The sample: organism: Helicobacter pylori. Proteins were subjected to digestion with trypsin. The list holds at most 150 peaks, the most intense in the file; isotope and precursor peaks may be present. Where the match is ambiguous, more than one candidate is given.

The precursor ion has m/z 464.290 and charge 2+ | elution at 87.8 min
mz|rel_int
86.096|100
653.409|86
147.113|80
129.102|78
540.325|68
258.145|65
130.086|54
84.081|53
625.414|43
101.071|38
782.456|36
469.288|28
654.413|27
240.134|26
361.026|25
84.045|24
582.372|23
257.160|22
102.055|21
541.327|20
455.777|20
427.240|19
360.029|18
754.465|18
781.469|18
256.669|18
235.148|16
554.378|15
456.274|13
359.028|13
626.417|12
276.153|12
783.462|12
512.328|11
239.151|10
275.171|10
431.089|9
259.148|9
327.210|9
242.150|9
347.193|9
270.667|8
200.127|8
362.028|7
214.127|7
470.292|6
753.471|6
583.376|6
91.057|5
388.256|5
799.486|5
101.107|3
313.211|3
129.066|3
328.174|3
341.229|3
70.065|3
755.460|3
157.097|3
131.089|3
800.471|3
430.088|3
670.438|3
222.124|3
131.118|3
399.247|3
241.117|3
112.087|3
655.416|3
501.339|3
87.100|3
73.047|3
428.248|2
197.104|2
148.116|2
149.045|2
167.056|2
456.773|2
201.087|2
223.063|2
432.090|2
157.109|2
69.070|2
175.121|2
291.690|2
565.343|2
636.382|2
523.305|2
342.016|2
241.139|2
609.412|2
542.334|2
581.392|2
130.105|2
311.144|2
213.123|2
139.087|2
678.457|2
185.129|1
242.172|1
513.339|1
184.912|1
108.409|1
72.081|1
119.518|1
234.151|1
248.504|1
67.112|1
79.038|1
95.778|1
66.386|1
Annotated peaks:
y1	147.113
y2	275.171
y3	388.256
y4	501.339
b2	214.127
b3	328.174
b4	427.240
b5	540.325
b5++	270.667
b6	653.409
b6++	327.210
b7	781.469
y1-H2O	129.102
y1-NH3	130.086
y2-H2O	257.160
y2-NH3	258.145
b2-NH3	197.104
b3-NH3	311.144
b6-NH3	636.382
a4	399.247
a5	512.328
a6	625.414
a7	753.471
precursor-NH3++	455.777
IQ internal	242.150
immonium V	72.081
immonium Q-NH3	84.045
immonium K-NH3	84.081
immonium L/I	86.096
immonium Q	101.071
immonium K	101.107
immonium R-NH3	112.087
immonium L/I 13C	87.100
y1-H2O 13C	130.105
y1-NH3 13C	131.089
y1 13C	148.116
y2-NH3 13C	259.148
b5 13C	541.327
b5 13C2	542.334
a6 13C	626.417
b6 13C	654.413
b6 13C2	655.416
Rank 1: GRNVLIQK
Match confidence: 99%
Modified residues: none; Calculated mass: 926.5661 Da; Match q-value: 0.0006; Protein: Chaperonin GroEL (groEL, P42383); Observed mass: 926.565 Da; Order not fixed by the main ion series: G1-R2